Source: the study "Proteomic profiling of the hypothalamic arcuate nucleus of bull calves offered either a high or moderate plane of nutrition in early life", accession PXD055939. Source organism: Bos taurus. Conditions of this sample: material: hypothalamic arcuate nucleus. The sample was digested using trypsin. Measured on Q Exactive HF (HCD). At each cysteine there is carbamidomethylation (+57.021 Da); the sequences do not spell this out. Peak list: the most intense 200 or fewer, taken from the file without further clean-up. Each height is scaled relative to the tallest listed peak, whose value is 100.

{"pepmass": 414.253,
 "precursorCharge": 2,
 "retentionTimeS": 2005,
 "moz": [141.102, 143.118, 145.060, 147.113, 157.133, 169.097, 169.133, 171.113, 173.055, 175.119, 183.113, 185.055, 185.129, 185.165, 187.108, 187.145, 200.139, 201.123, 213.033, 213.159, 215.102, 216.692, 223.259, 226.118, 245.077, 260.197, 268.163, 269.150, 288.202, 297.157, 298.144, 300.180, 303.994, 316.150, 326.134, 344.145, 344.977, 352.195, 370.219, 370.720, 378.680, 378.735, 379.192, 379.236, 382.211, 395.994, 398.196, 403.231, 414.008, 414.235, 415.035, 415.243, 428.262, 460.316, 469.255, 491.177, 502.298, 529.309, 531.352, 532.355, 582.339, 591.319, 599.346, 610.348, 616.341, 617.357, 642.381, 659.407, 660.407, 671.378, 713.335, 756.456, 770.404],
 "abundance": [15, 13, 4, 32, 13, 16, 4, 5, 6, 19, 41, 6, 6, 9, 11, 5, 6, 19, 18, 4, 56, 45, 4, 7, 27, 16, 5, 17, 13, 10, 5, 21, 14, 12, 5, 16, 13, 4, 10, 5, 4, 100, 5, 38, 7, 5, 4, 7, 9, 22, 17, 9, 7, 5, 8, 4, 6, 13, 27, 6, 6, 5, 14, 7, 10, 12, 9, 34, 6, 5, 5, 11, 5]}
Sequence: APQASILK (99%)
Modified residues: none
Elemental formula: C37H66N10O11
Calculated monoisotopic mass: 826.4913 Da
Cleavages seen: 6 of 7
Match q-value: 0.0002
Protein match: Ring finger protein 214 (RNF214, A0AAA9TSF9)
Protein's organism: Bos taurus
Order taken from the database: S5-I6
Assigned peaks: {"147.113": "y1", "260.197": "y2", "460.316": "y4", "531.352": "y5", "659.407": "y6", "756.456": "y7", "378.735": "y7++", "169.097": "b2", "297.157": "b3", "642.381": "y6-NH3", "370.219": "y7-NH3++", "141.102": "a2", "370.720": "y7-NH3++ M+1", "379.236": "y7++ M+1", "532.355": "y5 M+1", "660.407": "y6 M+1"}